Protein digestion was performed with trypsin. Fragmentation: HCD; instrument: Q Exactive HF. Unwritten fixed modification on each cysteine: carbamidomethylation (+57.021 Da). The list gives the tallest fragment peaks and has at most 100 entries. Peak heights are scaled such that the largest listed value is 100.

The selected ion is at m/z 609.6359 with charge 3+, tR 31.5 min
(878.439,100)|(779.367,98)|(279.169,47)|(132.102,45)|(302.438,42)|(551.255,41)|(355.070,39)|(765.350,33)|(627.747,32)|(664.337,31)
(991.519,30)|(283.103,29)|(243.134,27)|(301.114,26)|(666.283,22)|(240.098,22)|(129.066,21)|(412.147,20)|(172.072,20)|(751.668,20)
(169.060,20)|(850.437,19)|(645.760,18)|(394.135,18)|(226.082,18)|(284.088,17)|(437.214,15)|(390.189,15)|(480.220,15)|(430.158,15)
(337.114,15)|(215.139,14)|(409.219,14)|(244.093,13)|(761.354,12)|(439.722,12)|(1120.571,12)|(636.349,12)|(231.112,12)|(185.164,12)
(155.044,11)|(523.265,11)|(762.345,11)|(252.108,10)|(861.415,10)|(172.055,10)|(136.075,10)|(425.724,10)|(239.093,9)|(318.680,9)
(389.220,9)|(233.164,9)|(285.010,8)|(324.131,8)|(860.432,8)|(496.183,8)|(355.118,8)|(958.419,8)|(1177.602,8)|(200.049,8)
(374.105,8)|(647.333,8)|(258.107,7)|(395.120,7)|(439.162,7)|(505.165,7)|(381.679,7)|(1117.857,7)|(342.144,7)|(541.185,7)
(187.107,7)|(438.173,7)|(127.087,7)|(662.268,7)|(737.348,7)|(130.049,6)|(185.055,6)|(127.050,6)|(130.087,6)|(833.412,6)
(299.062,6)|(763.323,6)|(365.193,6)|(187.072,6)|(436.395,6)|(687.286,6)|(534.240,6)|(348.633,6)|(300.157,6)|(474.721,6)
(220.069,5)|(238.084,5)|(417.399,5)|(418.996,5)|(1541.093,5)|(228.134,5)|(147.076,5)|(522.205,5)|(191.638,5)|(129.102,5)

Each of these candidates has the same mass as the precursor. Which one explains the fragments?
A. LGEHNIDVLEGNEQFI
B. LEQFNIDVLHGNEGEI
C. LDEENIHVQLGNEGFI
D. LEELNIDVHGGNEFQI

LGEHNIDVLEGNEQFI, labeled A. b and y ions matched to peaks: 13 for A, 2 for B, 2 for C and 4 for D.

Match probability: 99%
Fragment assignments: [(132.102, "y1"), (279.169, "y2"), (300.157, "b3"), (437.214, "b4"), (551.255, "b5"), (664.337, "b6"), (779.367, "b7"), (390.189, "b7^2"), (878.439, "b8"), (439.722, "b8^2"), (991.519, "b9"), (1120.571, "b10"), (1177.602, "b11"), (389.220, "y3-18"), (534.240, "b5-17"), (761.354, "b7-18"), (762.345, "b7-17"), (381.679, "b7-17^2"), (860.432, "b8-18"), (861.415, "b8-17"), (409.219, "a4"), (523.265, "a5"), (636.349, "a6"), (850.437, "a8"), (283.103, "int EGN-18"), (301.114, "int EGN"), (324.131, "int GEH"), (365.193, "int HNI"), (430.158, "int EGNE"), (438.173, "int GEHN"), (480.220, "int HNID")]